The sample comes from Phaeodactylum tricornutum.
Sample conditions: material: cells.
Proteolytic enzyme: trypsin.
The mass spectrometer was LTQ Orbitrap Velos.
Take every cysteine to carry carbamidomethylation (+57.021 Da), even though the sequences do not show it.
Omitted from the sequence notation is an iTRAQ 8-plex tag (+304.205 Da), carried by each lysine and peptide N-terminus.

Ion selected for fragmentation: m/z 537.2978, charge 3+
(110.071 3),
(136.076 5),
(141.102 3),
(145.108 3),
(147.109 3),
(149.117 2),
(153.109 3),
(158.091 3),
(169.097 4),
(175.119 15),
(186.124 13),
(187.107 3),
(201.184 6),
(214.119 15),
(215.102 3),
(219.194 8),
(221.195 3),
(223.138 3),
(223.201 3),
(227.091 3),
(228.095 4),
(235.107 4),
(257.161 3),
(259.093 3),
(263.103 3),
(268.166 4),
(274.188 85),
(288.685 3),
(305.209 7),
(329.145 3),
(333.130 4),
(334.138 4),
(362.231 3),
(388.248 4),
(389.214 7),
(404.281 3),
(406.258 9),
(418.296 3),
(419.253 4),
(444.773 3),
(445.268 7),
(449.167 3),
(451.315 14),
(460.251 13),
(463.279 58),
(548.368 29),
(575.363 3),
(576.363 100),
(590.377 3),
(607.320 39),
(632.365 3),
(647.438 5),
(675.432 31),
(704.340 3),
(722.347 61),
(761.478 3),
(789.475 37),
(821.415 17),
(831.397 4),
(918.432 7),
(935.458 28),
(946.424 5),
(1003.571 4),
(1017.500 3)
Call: TGLVNVDFADVR - confident
Modifications: only the fixed ones; Formula: C64[13C]7H116N19[15N]O22; Theoretical neutral mass: 1608.8778 Da; Matched intensity: 83%; Protein match: Cell division protein FtsZ (PHATRDRAFT_56595, B7G5F6); Location: 264-275; Species: Phaeodactylum tricornutum; Measured neutral mass: 1608.872 Da; Order not fixed by the main ion series: none
Interpreted peaks:
158.091 y1-NH3+
175.119 y1+
186.124 internal VN-CO
187.107 internal VD-CO
214.119 internal VN
215.102 internal VD
235.107 internal DF-CO
257.161 y2-NH3+
263.103 internal DF
274.188 y2+
329.145 internal NVD
334.138 internal DFA
389.214 y3+
406.258 b1+
445.268 b2-H2O+
449.167 internal DFAD
460.251 y4+
463.279 b2+
548.368 a3+
576.363 b3+
607.320 y5+
647.438 a4+
675.432 b4+
704.340 y6-H2O+
722.347 y6+
761.478 a5+
789.475 b5+
821.415 y7+
918.432 y8-NH3+
935.458 y8+
1003.571 b7+
1017.500 y9-NH3+